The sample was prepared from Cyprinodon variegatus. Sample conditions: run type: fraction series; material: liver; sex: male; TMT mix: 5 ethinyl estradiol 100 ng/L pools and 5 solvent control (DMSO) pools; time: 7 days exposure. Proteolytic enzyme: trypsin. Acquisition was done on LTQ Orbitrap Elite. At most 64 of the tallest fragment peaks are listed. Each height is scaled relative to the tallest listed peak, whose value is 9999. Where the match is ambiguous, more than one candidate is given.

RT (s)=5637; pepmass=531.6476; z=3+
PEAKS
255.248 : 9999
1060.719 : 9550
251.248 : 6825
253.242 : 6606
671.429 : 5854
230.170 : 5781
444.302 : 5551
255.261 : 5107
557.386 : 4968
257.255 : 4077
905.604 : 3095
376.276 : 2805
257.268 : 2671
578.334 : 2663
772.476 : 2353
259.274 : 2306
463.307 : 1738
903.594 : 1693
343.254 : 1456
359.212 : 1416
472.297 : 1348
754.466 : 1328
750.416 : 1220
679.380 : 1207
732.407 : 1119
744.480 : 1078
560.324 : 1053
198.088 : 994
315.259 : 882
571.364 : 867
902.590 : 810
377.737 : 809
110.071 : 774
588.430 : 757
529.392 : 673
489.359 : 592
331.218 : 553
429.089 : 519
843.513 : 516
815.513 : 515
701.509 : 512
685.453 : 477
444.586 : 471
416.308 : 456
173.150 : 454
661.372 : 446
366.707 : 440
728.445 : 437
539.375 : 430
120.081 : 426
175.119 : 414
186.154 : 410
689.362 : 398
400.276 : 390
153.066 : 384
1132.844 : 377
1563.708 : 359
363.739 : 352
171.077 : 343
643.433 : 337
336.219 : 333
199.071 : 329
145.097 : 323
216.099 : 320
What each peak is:
mz,ion
376.276,y1 +K(tmt)
463.307,y2 +S
578.334,y3 +D
679.380,y4 +T
750.416,y5 +A
343.254,b1 +(tmt)-L
444.302,b2 +T
557.386,b3 +I
671.429,b4 +N
772.476,b5 +T
843.513,b6 +A
560.324,y3-H2O
661.372,y4-H2O
732.407,y5-H2O
366.707,y5-H2O²⁺
539.375,b3-H2O
754.466,b5-H2O
315.259,a1
416.308,a2
529.392,a3
643.433,a4
744.480,a5
815.513,a6
230.170,intact tag
Leading candidate: (tmt)-LTINTAATDSK(tmt) (firm)
Mods: a TMT 6/10/11-plex tag on the N-terminus and a TMT 6/10/11-plex tag on K11; Theoretical neutral mass: 1591.9187 Da; Precursor mass error: +1.4 ppm; Matched intensity: 39%; Backbone bonds with an ion: 10 of 10; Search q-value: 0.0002; Protein match: Complement C3-like (A0A3Q2EAS2); Organism: Cyprinodon variegatus; Precursor neutral mass: 1591.921 Da